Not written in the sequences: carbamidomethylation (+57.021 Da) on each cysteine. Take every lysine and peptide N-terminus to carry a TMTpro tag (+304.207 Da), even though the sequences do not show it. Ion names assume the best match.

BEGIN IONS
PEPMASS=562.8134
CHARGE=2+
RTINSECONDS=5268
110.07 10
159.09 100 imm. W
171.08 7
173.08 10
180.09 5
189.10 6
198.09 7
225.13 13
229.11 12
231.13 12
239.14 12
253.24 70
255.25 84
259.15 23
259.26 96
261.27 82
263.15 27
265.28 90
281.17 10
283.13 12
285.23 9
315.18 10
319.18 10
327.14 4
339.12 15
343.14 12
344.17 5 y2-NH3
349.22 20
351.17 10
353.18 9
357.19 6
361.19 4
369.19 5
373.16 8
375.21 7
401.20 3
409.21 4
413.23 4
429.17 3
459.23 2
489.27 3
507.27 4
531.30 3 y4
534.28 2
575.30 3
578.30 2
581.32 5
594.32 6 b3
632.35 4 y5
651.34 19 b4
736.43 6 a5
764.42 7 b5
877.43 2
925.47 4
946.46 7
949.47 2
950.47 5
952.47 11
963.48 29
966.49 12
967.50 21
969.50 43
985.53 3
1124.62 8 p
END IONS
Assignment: GMTGIWR [90%]
Calculated monoisotopic mass: 1123.6133 Da | Precursor mass error: -0.9 ppm | Backbone bonds with an ion: 4 of 6 | Observed mass: 1123.612 Da | Residues whose order the peaks leave open: G1-M2, W6-R7

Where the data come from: Source organism: Cricetulus griseus. Experimental condition: run type: fraction series; strain: CHO-K1 GS; material: cells; extract: tryptic peptides, high pH reversed-phase fraction; fraction: fraction 4. Cleavage enzyme: trypsin. MS instrument: timsTOF Pro.